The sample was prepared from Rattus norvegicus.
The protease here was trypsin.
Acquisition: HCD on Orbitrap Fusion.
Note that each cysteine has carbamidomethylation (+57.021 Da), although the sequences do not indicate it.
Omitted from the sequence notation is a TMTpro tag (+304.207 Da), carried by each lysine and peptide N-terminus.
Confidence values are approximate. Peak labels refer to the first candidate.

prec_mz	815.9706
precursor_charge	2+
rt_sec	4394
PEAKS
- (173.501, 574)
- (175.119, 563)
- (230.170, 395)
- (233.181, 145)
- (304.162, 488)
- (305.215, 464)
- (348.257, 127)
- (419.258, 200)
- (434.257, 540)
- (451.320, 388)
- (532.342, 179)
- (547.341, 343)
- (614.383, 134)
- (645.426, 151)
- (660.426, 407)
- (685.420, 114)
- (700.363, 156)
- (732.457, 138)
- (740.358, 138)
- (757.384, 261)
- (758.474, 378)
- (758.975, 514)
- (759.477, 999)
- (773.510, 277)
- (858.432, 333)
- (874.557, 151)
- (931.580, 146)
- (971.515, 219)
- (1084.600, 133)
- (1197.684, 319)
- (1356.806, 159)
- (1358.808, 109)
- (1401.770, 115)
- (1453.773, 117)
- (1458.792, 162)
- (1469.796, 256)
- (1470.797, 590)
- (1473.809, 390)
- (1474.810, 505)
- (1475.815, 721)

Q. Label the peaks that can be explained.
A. 175.119 is y1 +R; 304.162 is y2 +E; 700.363 is y6; 757.384 is y7 +G; 858.432 is y8 +T; 971.515 is y9 +L; 1084.600 is y10 +L; 1197.684 is y11 +L; 434.257 is b1 +E; 547.341 is b2 +L; 660.426 is b3 +L; 773.510 is b4 +L; 874.557 is b5 +T; 931.580 is b6 +G; 740.358 is y7-NH3; 305.215 is cleaved tag

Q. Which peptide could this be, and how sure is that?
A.
* ELLLTGPGLEER - 99%

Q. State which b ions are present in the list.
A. b1, b2, b3, b4, b5 and b6.

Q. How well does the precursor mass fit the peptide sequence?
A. The computed m/z is 815.9704; the error is therefore +0.3 ppm.

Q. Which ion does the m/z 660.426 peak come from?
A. The signal at m/z 660.426 is annotated b3: the first 3 residues (ELL), charge 1+.

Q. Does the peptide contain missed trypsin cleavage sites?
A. Missed sites: 0.